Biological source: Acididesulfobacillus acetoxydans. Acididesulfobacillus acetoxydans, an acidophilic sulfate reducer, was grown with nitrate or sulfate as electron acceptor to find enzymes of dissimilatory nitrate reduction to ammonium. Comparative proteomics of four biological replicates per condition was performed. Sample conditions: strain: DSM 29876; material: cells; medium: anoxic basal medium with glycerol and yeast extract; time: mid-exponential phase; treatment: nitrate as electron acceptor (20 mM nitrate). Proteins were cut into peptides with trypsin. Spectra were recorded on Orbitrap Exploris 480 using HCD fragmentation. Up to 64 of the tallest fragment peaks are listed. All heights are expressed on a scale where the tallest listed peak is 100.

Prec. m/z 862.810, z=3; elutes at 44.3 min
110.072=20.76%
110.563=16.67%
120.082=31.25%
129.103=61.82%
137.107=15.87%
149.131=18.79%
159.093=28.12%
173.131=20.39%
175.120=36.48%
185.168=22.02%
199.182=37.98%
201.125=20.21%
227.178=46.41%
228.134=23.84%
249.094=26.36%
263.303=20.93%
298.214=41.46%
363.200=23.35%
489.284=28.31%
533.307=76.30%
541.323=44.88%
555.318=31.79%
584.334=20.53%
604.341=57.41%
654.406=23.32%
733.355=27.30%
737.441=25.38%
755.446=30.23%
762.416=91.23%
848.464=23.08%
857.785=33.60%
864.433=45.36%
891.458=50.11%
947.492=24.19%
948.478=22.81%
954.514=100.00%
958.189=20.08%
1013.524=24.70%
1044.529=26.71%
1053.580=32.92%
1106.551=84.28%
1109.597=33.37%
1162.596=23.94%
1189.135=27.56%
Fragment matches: 175.120: y1 | 363.200: y3 | 533.307: y5 | 604.341: y6 | 762.416: y8 | 891.458: y9 | 1106.551: y11 | 227.178: b2 | 298.214: b3 | 541.323: b5 | 654.406: b6 | 755.446: b7 | 737.441: b7-H2O | 199.182: a2 | 173.131: int LS-CO | 201.125: int LS | 159.093: imm(W)
Match: IIAWGLTPTLTAELSQESAAGLTSR (prob. 90%)
PTMs: none; Elemental formula: C114H188N30O38; Intensity explained: 48%; Backbone bonds with an ion: 12 of 24; Neutral mass: 2585.408 Da; Residues the ladder does not order: W4-G5, P8-L14, S15-Q16, S18-A19, G21-L22, T23-S24